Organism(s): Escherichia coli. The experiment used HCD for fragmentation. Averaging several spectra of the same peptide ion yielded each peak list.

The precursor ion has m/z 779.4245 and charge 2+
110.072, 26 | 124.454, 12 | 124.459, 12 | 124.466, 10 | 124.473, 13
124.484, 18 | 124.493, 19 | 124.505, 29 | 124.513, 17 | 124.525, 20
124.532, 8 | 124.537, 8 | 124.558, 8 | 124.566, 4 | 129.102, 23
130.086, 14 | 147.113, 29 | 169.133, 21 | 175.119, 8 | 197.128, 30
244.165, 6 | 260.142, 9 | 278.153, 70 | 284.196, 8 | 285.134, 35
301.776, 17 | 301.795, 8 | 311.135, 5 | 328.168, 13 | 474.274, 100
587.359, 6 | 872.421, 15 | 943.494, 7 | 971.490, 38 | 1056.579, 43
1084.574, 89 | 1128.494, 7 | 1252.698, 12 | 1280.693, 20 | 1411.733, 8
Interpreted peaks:
y1-18: 129.102
y1-17: 130.086
y1: 147.113
internal PV-28: 169.133
internal PV: 197.128
y2-18: 260.142
y2: 278.153
internal PVM: 328.168
y4: 474.274
y5: 587.359
b8: 872.421
a9: 943.494
b9: 971.490
a10: 1056.579
b10: 1084.574
a12: 1252.698
b12: 1280.693
b13: 1411.733
Hits: {"RIENQSSGVIPVMK": "90%"}
Mods: none
Chemical formula: C66H116N20O21S
Monoisotopic mass: 1556.8345 Da
Share of listed intensity explained: 65%
Backbone bonds with an ion: 5 of 13
Protein match: Ribonucleoside-diphosphate reductase 2 subunit alpha (nrdE, P39452)
Taxon: Escherichia coli